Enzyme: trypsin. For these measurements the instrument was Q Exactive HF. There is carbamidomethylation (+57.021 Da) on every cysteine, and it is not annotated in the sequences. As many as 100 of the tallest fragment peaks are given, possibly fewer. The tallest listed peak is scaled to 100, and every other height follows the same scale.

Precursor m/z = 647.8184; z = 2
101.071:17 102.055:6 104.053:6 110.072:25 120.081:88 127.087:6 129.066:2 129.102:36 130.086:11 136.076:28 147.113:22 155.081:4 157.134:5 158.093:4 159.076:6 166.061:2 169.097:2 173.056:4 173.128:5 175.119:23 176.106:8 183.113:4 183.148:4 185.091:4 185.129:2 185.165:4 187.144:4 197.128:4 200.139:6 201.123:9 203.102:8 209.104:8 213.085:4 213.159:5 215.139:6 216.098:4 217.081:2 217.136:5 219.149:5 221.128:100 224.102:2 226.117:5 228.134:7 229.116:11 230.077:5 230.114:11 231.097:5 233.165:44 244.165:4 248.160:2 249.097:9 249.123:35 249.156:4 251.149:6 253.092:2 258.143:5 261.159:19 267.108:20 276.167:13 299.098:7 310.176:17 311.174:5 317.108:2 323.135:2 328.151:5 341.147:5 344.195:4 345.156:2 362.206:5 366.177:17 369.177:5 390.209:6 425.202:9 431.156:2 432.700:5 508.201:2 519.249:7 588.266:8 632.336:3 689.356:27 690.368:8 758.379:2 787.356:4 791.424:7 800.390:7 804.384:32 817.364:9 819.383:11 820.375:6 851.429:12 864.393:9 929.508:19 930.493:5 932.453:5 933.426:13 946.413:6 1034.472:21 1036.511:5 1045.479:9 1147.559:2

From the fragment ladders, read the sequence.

The precursor at m/z 647.8184 with charge 2+ has a neutral mass of 1293.622 Da.

For the y series, read from the C-terminus and start from water plus a proton (19.018):
y1 175.119: +156.101 = R
y2 276.167: +101.048 = T
y3 390.209: +114.042 = N
y4 519.249: +129.040 = E
y5 632.336: +113.087 = L/I
y6 689.356: +57.020 = G
y7 804.384: +115.028 = a mass that would fit D
y8 933.426: +129.042 = E
y9 1034.472: +101.046 = T
y10 1147.559: +113.087 = L/I
Difference between MH+ and the last y ion: 147.07 = F

The b ladder begins at 1.007 (a proton) and is read from the N-terminus:
b2 261.159: +260.152 = a gap, perhaps F + L/I
b3 362.206: +101.047 = T

The steps fix FLTE<gap 115.028>GLENTR, where a mass stands for residues that they leave open. Leu and Ile weigh the same, so both are written L.

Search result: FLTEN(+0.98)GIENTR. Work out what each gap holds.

- N(+0.98): calculated 115.027, observed 115.028
Its calculated mass is 1293.620 Da, and the precursor gives 1293.622.

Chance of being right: 99%
Peaks accounted for:
imm E 102.055
imm F 120.081
y1-NH3 158.093
y1 175.119
a2 233.165
b2 261.159
y2 276.167
b3-H2O 344.195
b3 362.206
y3 390.209
y4 519.249
b5-H2O 588.266
y5 632.336
y6 689.356
y7-NH3 787.356
y7 804.384
y8 933.426
y9 1034.472
y10 1147.559